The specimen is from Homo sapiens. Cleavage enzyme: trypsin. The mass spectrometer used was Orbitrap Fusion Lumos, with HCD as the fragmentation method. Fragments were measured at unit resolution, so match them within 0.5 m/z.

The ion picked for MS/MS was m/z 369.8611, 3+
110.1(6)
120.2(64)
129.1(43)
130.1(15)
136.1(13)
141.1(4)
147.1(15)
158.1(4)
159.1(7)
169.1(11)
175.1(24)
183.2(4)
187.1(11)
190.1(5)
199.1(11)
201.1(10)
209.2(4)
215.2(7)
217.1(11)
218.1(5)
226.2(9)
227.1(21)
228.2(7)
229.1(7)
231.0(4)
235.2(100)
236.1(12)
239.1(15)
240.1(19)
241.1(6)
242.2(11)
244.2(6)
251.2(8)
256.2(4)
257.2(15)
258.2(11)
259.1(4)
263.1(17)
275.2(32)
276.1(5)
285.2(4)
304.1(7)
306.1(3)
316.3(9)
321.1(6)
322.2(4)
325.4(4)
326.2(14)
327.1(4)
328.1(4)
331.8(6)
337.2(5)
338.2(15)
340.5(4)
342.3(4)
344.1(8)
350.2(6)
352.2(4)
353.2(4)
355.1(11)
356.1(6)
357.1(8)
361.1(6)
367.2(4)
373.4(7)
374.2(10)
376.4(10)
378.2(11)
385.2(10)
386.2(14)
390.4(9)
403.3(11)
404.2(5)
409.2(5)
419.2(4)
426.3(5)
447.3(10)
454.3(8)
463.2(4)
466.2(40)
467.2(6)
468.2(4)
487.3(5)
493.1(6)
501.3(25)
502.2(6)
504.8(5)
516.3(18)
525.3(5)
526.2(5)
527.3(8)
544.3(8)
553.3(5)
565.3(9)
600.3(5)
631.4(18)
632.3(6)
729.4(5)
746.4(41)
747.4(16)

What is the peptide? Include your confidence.
VDFDDIQKK
Reliability: 0.99
Runners-up: nothing close

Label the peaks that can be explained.
120.2 -> imm F; 129.1 -> y1-H2O+; 147.1 -> y1+; 187.1 -> a2+; 215.2 -> b2+; 239.1 -> b4++; 257.2 -> y2-H2O+; 275.2 -> y2+; 316.3 -> y5++; 344.1 -> b3-H2O+ or b6-H2O++; 374.2 -> y6++; 385.2 -> y3-H2O+; 386.2 -> y3-NH3+; 403.3 -> y3+; 447.3 -> y7++; 504.8 -> y8++; 516.3 -> y4+; 631.4 -> y5+; 632.3 -> y5+ isotope; 746.4 -> y6+; 747.4 -> y6+ isotope